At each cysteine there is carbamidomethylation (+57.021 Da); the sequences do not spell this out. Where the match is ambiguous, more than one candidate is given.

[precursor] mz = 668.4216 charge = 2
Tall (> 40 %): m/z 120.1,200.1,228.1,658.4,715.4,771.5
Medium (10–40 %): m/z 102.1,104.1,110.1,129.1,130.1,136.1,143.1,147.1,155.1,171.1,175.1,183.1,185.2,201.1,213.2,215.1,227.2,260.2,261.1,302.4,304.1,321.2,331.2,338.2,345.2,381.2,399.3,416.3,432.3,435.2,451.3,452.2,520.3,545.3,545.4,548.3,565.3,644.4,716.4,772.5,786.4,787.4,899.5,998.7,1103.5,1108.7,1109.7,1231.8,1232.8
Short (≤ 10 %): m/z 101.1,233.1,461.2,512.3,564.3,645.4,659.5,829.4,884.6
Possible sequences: {"[-17.0265]-QILNIIERLLK": "secure"}
Chemical formula: C62H110N16O16 | Mass error: +0.1 ppm | Intensity explained: 24% | Bonds covered: 6 of 10 | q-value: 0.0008 | Source protein: DNA excision repair protein ERCC-6-like (Ercc6l, D4A0G9) | Protein positions: 489-499 | Organism: Rattus norvegicus | Observed mass: 1334.829 Da
Fragment matches: y1-H2O+ = 129.1, y1+ = 147.1, y2+ = 260.2, b3-NH3+ = 321.2, b3+ = 338.2, b4-NH3+ = 435.2, b4+ = 452.2, y4-NH3+ = 512.3, b5-NH3+ = 548.3, b5+ = 565.3, y5+ = 658.4, y6+ = 771.5, y6+ isotope = 772.5, y7+ = 884.6, y8+ = 998.7

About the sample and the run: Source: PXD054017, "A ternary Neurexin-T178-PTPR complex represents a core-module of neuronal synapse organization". The study covers Mus musculus and Rattus norvegicus. Sample conditions: material: brain membrane fraction; treatment: none (input membranes); method: Q Exactive HF-X, HCD top25. Digestion enzyme: trypsin. Fragmented using HCD. Fragments were measured at unit resolution, so match them within 0.5 m/z.